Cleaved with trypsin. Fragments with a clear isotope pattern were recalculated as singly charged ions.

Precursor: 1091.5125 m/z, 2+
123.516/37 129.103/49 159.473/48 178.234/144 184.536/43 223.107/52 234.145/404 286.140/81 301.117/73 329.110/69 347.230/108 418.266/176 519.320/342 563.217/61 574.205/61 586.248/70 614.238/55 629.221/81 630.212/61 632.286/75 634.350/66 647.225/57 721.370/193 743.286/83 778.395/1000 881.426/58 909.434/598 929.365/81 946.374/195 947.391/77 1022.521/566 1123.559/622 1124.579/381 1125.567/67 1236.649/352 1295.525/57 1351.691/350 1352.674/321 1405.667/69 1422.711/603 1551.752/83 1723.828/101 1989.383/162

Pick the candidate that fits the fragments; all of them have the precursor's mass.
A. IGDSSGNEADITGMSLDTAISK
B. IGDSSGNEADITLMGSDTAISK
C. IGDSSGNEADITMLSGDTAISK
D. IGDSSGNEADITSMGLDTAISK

B. b and y ions that find a matching peak: 13 for A, 16 for B, 14 for C and 13 for D.

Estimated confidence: firm
Peaks accounted for: y1-H2O 129.103, y2 234.145, b3 286.140, internal GNE 301.117, y3 347.230, y4 418.266, y5 519.320, b7-NH3 614.238, y6 634.350, y7 721.370, b8-NH3 743.286, y8 778.395, y9 909.434, b10 946.374, y10 1022.521, y11 1123.559, y12 1236.649, y13 1351.691, y14-NH3 1405.667, y14 1422.711, y15 1551.752